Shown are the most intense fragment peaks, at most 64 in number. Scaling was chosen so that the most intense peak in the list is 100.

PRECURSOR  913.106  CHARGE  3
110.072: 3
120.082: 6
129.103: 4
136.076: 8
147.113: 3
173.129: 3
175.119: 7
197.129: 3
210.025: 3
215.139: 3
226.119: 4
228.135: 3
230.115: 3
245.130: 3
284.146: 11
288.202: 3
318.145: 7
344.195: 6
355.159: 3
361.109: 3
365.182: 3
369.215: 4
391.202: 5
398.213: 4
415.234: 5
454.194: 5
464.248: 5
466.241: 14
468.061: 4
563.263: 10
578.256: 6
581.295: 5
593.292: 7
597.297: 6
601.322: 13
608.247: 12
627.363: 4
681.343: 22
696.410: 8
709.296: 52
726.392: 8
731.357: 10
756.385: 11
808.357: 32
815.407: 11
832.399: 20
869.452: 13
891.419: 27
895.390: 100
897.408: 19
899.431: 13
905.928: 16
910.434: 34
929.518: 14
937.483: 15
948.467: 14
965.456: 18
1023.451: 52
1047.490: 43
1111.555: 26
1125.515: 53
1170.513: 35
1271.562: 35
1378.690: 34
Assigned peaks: {"175.119": "y1", "608.247": "y5", "709.296": "y6", "808.357": "y7", "895.390": "y8", "1023.451": "y9", "1170.513": "y10", "1271.562": "y11", "466.241": "b5", "681.343": "b7", "910.434": "b9", "1125.515": "b11", "563.263": "b11^2", "965.456": "b18^2", "905.928": "y16-NH3^2", "230.115": "internal-QT", "110.072": "imm(H)", "120.082": "imm(F)"}
Best candidate: GSAHLSQTQQSLLDTFQSVTGC[+57.0215]TDR
Posterior probability: 99%
Formula: C112H181N35O43S | Bond coverage: 12 of 24 | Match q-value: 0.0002

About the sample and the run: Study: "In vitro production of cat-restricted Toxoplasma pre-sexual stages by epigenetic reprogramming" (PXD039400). Organisms in this study: Homo sapiens and Toxoplasma gondii RH. Conditions of this sample: strain: RH AP2XII-1 mAID / AP2XI-2 mAID; material: infected human foreskin fibroblast cells; genotype: AP2XII-1 and AP2XI-2 conditional double knockdown (auxin-inducible degron); treatment: indole-3-acetic acid (AP2 depletion); time: 48 h; medium: DMEM with 10% fetal bovine serum. Digestion of the proteins employed trypsin. Instrument = Q Exactive HF.